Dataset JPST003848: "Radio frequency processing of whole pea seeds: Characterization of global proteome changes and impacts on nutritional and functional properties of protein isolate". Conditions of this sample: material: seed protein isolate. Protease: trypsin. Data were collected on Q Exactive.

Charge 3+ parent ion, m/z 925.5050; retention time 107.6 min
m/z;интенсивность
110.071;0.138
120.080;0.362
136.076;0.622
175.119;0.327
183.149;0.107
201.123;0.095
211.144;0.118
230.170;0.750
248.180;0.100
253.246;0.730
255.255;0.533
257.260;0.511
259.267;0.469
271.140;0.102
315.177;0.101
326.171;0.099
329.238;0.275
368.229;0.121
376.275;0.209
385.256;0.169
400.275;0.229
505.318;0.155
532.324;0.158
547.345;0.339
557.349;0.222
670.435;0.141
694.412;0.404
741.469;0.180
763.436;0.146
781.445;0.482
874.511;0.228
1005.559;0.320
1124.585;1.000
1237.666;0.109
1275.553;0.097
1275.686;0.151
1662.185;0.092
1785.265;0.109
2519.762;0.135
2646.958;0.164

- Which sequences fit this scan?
  [+229.1629]-VAFFSLDDLYVGNVMTLQFPIR
Estimated probability: 0.90

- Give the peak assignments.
  1124.585  b_8
230.170  tag ion
136.076  imm. Y
781.445  b_5
694.412  b_4
120.080  imm. F
547.345  b_3
175.119  y_1
1005.559  y_8
329.238  b_1
400.275  b_2
874.511  y_7
385.256  y_3
532.324  y_4
1275.686  y_11
763.436  b_5-18
368.229  y_3-17
211.144  int. PI
1237.666  b_9
183.149  int. PI-28
271.140  int. VGN
201.123  int. SL

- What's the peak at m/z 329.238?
  m/z 329.238 = b_1; the first residue (V), charge 1+.

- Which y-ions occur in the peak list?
  y1, y3, y4, y7, y8 and y11.

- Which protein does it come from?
  BURP domain-containing protein (KIW84_050223, A0A9D4WKL9, Pisum sativum), residues 580 to 601 (shared; other genes: 6).

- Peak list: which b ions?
  b1, b2, b3, b4, b5, b8 and b9.